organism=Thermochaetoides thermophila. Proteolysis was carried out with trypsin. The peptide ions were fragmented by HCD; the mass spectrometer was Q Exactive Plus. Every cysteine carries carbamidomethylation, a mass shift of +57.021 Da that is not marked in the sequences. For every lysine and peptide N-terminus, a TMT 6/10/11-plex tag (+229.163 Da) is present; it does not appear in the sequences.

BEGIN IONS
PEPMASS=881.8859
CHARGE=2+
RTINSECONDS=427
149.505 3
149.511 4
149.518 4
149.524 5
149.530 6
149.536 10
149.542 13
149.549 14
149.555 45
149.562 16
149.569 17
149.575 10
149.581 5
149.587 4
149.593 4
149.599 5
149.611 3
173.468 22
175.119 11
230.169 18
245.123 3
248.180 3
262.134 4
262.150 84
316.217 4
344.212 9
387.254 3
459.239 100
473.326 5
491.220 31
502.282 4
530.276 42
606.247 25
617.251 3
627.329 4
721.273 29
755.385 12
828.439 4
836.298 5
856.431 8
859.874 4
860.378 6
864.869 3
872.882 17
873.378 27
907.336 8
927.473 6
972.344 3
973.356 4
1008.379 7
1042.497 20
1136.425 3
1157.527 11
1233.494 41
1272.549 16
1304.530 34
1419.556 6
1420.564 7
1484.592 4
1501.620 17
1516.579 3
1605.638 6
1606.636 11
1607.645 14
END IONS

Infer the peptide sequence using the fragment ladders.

The precursor at m/z 881.8859 with charge 2+ has a neutral mass of 1761.757 Da.

y ladder as read from the C-terminus, with water plus a proton (19.018) as the base:
y1 175.119: +156.101 = R
y2 262.150: +87.031 = S
y4 491.220: +229.070 = perhaps D + N (order unknown)
y5 606.247: +115.027 = D
y6 721.273: +115.026 = D
y7 836.298: +115.025 = D
y8 907.336: +71.038 = A
y9 1008.379: +101.043 = T
y11 1233.494: +225.115 = perhaps P + Q (order unknown)
y12 1304.530: +71.036 = A
y13 1419.556: +115.026 = D
Last y ion to whole peptide (MH+): 343.21 = N with the terminal +229.16

Series: b; read from: N-terminus; start: a proton (1.007):
b1 344.212: +343.205 = N with the terminal +229.16
b2 459.239: +115.027 = D
b3 530.276: +71.037 = A
b4 627.329: +97.053 = P
b5 755.385: +128.056 = Q
b6 856.431: +101.046 = T
b7 927.473: +71.042 = A
b8 1042.497: +115.024 = D
b9 1157.527: +115.030 = D
b10 1272.549: +115.022 = D
b12 1501.620: +229.071 = perhaps D + N (order unknown)
Delta mass, final b ion to full peptide (MH+ minus water): 243.13 = perhaps R + S (order unknown)

That gives NDAPQTADDD{229.071}SR; these steps do not settle the rest.

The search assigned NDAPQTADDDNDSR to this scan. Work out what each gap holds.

229.071: ND, 229.070 by calculation
Whole peptide: calculated 1761.760 Da, measured 1761.757.

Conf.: confident, 99%
Ions assigned: b2 at 459.239 | y2 at 262.150 | b3 at 530.276 | y11 at 1233.494 | y12 at 1304.530 | y4 at 491.220 | y6 at 721.273 | p-NH3^2 at 873.378 | y5 at 606.247 | b8 at 1042.497 | intact tag at 230.169 | b12 at 1501.620 | p-H2O^2 at 872.882 | b10 at 1272.549 | b5 at 755.385 | b9 at 1157.527 | y1 at 175.119 | b1 at 344.212 | y8 at 907.336 | b6 at 856.431 | y13 13C at 1420.564 | y9 at 1008.379 | b7 at 927.473 | y13 at 1419.556 | y7 at 836.298 | a3 at 502.282 | b4 at 627.329 | a6 at 828.439 | a1 at 316.217 | b12-NH3 at 1484.592 | y2-NH3 at 245.123 | y11^2 at 617.251